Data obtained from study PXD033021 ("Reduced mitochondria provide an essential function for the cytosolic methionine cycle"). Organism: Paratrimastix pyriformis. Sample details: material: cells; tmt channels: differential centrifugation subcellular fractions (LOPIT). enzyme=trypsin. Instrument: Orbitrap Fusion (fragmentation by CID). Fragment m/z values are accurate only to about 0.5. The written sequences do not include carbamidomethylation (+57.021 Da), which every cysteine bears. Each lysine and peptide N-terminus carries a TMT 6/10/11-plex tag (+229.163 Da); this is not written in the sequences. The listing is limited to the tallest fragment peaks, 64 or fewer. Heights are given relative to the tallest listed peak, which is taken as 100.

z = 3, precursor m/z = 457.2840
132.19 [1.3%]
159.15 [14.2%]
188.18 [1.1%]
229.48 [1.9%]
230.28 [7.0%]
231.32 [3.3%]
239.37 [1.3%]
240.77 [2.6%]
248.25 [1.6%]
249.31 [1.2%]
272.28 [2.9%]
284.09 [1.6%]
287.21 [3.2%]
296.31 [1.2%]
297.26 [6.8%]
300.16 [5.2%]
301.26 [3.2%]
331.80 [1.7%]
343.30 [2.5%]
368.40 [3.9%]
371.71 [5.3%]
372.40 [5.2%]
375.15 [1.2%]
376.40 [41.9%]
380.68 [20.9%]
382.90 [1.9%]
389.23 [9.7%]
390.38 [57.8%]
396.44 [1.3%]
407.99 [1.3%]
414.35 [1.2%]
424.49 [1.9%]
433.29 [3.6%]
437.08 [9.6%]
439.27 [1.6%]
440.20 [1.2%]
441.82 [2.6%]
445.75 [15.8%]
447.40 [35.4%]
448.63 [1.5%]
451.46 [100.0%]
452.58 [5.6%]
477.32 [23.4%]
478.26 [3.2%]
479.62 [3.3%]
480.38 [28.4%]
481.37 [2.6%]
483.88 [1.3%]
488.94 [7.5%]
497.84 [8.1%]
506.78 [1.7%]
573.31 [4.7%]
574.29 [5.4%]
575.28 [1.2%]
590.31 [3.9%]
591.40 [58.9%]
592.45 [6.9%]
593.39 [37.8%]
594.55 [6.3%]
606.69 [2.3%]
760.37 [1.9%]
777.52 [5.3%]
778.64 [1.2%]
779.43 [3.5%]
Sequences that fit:
1. LHLWNTK (prob. 0.99)
Modifications: only the fixed ones | Monoisotopic mass: 1368.8284 Da | Bond coverage: 6 of 6 | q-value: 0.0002 | Source protein: Autophagy-related protein 18 (PAPYR_7472, A0ABQ8UK71) | Position in protein: 80-86 | Stretches of unproven order: none
Ion assignments: 451.46 [precursor-H2O³⁺]; 591.40 [y3]; 390.38 [b4²⁺]; 376.40 [y1]; 593.39 [b3]; 447.40 [b5²⁺]; 480.38 [b2]; 477.32 [y2]; 445.75 [y5²⁺]; 159.15 [imm. W]; 389.23 [y4²⁺]; 437.08 [y5-H2O²⁺]; 497.84 [b6²⁺]; 592.45 [y3+i]; 297.26 [b3²⁺]; 594.55 [b3+i]; 777.52 [y4]; 573.31 [y3-H2O]; 779.43 [b4]; 478.26 [y2+i]; 481.37 [b2+i]; 240.77 [b2²⁺]; 343.30 [b1]; 778.64 [y4+i]